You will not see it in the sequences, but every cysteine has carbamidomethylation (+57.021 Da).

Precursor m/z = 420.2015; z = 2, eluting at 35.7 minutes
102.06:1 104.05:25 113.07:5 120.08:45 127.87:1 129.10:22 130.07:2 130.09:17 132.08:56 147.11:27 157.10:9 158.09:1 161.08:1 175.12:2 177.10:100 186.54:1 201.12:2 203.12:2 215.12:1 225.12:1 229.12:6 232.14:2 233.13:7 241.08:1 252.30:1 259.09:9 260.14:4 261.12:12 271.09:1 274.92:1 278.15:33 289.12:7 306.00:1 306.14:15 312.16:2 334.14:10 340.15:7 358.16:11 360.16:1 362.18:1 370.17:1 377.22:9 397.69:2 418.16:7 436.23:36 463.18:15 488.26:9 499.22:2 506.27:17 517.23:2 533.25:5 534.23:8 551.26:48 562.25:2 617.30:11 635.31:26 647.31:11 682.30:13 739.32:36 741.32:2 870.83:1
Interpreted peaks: y1 +K (147.11) | y2 +M (278.15) | y3 +V (377.22) | b4 (463.18) | b5 +V (562.25) | y1-H2O (129.10) | y1-NH3 (130.09) | y2-H2O (260.14) | y2-NH3 (261.12) | a1 (102.06) | int ADF (334.14) | immonium M (104.05) | immonium F (120.08)
Peptide candidates: {"EADFVMK": "moderate, 75%", "anything else": "very weak, 25%"}
Observed mass: 838.388 Da

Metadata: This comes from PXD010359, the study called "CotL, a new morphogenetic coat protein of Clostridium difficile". Organism: Clostridioides difficile 630. Spore protein pellets in 8 M urea/100 mM NH4HCO3, sonicated, reduced (TCEP), alkylated (iodoacetamide), digested with Lys-C then trypsin, C18 desalted; nLC-1000 coupled to Q Exactive HF, DDA. Sample conditions: strain: 630; material: spores; extract: total spore proteins, urea 8 M. Proteins were subjected to digestion with trypsin. These are HCD spectra acquired on Q Exactive HF.